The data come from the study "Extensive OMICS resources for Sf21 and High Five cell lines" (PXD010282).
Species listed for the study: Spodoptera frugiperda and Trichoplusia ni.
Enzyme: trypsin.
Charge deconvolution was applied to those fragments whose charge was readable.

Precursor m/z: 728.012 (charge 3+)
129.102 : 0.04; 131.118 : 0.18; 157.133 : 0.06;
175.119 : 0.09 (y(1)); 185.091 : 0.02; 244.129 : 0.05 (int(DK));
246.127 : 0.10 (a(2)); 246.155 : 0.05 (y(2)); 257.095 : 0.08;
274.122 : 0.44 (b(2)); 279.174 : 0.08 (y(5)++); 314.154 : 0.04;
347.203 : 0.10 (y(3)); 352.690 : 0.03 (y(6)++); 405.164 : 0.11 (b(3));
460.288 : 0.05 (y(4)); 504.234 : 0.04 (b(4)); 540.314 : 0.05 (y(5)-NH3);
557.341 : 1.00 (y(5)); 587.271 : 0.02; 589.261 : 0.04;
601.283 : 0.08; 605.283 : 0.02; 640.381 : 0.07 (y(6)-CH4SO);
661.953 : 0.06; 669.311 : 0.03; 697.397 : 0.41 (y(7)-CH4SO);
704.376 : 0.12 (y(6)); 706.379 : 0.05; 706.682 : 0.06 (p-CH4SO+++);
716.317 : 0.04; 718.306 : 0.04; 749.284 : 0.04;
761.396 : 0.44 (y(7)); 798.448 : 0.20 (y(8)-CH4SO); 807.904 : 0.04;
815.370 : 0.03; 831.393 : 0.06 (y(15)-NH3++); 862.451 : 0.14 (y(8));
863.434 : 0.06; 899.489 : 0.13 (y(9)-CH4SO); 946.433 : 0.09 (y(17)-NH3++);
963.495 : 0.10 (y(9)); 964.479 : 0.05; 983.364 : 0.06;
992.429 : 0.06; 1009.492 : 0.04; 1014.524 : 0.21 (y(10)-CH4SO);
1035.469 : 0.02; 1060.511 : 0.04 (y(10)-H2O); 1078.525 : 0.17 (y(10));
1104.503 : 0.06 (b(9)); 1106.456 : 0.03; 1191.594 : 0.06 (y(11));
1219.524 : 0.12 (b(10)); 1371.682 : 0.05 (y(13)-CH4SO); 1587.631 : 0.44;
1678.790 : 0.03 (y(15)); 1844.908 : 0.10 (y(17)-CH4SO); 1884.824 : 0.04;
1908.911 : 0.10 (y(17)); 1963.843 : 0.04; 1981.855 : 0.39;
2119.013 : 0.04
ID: LC[Carbamidomethyl]MVDKDELDTTGM[Oxidation]PLTAR
How sure: 0.99
Alternative assignments: none
Chemical formula: C89H152N24O33S3
Calculated mass: 2181.0116 Da
Explained intensity: 69%